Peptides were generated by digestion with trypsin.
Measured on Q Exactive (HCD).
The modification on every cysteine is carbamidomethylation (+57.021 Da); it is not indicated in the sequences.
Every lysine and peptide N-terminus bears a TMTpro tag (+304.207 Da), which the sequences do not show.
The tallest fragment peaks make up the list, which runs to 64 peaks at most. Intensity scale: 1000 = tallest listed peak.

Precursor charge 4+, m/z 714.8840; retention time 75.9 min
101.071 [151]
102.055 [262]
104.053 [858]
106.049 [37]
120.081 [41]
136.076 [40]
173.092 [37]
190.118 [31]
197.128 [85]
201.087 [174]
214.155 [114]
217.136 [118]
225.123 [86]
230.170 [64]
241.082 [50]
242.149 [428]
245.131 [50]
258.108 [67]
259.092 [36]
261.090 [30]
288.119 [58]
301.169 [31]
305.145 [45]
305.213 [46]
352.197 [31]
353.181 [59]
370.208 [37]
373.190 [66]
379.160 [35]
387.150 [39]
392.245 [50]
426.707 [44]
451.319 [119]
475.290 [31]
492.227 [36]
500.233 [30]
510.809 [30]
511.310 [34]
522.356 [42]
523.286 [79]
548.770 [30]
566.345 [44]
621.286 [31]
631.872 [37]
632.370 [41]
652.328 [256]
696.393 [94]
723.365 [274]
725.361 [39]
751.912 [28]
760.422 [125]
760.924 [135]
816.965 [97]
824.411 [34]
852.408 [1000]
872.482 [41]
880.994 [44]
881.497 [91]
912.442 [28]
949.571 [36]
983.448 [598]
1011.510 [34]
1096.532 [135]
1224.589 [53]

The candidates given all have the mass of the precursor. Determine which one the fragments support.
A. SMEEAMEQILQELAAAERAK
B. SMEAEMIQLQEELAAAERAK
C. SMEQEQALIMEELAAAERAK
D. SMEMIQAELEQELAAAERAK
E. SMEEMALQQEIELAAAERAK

Option B.

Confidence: 99%
Annotated peaks: 101.071 imm Q | 102.055 imm E | 104.053 imm M | 173.092 internal EA-CO | 201.087 internal EA | 214.155 internal IQ-CO | 217.136 internal MI-CO | 241.082 internal EE-H2O | 242.149 internal IQ | 245.131 internal MI | 258.108 internal QE | 259.092 internal EE | 261.090 internal ME | 305.213 cleaved tag | 370.208 internal QLQ | 373.190 internal MIQ | 387.150 internal QEE | 392.245 b1 | 451.319 y1 | 475.290 y6^2+ | 500.233 internal LQEE | 510.809 y7^2+ | 511.310 y7^2+ 13C | 522.356 y2 | 523.286 b2 | 631.872 y9^2+ | 632.370 y9^2+ 13C | 652.328 b3 | 696.393 y10^2+ | 723.365 b4 | 751.912 y11-NH3^2+ | 760.422 y11^2+ | 760.924 y11^2+ 13C | 816.965 y12^2+ | 824.411 a5 | 852.408 b5 | 872.482 y13-NH3^2+ | 880.994 y13^2+ | 881.497 y13^2+ 13C | 949.571 y6 | 983.448 b6 | 1096.532 b7 | 1224.589 b8